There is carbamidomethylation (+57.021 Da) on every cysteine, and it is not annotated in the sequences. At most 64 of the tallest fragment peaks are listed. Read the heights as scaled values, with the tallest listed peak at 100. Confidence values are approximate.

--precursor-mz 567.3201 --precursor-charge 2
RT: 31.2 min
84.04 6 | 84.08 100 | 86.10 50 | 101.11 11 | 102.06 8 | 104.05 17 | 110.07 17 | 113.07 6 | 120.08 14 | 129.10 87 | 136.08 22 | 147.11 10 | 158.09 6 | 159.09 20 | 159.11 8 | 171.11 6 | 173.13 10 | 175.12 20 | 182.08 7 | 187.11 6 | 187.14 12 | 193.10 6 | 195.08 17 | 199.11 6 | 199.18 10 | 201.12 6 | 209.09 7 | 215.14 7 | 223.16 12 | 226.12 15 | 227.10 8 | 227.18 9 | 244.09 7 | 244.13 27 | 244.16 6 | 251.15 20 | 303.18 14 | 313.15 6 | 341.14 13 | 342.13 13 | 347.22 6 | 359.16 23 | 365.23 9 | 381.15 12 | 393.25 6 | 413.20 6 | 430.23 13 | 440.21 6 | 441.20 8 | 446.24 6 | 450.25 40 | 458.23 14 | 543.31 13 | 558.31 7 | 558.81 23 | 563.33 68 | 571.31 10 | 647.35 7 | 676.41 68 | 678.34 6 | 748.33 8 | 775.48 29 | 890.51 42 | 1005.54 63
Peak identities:
  175.12 y1 +R
  303.18 y3 +AG
  450.25 y4 +F
  563.33 y5 +L
  676.41 y6 +I
  775.48 y7 +V
  890.51 y8 +D
  1005.54 y9 +D
  244.13 b2 +KD
  359.16 b3 +D
  458.23 b4 +V
  571.31 b5 +I
  158.09 y1-NH3
  226.12 b2-H2O
  227.10 b2-NH3
  341.14 b3-H2O
  342.13 b3-NH3
  440.21 b4-H2O
  441.20 b4-NH3
  101.11 a1
  430.23 a4
  543.31 a5
  558.31 prec-H2O^2+
  558.81 prec-NH3^2+
  199.18 internal IL-CO
  227.18 internal IL
  84.08 imm. K-NH3
  86.10 imm. L/I
  120.08 imm. F
First choice: KDDVILFAGR (0.50); or KDDVIIFAGR (0.50)
The sequence fits with Ile and with Leu.
Measured neutral mass: 1132.626 Da

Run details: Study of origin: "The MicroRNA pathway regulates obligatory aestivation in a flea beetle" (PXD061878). The sample under study is from Psylliodes chrysocephalus. Sample details: material: whole body, adult females (pool of 4). Digestion was done with trypsin. The instrument was Q Exactive, and the fragmentation method was HCD.